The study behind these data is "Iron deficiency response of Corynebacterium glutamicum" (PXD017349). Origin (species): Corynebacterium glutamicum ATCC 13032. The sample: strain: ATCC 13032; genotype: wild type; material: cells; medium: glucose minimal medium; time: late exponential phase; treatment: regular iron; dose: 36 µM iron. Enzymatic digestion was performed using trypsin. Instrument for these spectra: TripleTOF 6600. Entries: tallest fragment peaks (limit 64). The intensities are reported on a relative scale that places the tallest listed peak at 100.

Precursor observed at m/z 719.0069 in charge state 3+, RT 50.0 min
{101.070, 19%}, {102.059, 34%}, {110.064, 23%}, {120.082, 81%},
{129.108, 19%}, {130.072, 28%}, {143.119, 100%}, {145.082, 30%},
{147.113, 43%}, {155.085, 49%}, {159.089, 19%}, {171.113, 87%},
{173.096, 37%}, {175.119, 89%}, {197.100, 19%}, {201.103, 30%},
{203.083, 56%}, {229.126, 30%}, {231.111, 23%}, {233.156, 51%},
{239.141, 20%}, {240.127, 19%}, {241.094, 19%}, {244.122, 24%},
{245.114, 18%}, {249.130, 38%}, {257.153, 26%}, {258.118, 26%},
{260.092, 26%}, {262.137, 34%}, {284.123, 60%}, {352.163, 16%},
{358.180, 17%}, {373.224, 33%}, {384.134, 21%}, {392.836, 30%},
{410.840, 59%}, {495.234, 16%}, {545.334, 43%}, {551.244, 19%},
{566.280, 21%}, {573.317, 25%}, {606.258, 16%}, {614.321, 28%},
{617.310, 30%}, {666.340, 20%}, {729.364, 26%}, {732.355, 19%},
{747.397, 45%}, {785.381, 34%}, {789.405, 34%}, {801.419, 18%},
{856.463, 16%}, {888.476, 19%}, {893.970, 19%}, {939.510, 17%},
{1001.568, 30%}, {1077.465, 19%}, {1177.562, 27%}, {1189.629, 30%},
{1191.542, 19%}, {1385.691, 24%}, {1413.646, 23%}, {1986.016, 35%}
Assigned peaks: {"147.11": "y1", "262.14": "y2", "545.33": "y5", "747.40": "y7", "1189.63": "y11", "173.10": "b2", "245.11": "y2-NH3", "729.36": "y7-H2O", "155.09": "b2-H2O", "284.12": "b3-H2O", "260.09": "internal DSG", "120.08": "immonium F"}
Leading candidate: ATEFLDSDSGEQKSDGLLDK
Reliability: 0.90
Could also be: none
Modified residues: none; Molecular formula: C90H143N23O38; Calculated monoisotopic mass: 2153.9964 Da; Intensity explained: 24%; Cleavages seen: 6 of 19; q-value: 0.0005; Source protein: Uncharacterized protein (Cgl0969, Q8NRS6); Protein positions: 40-59; Measured neutral mass: 2153.999 Da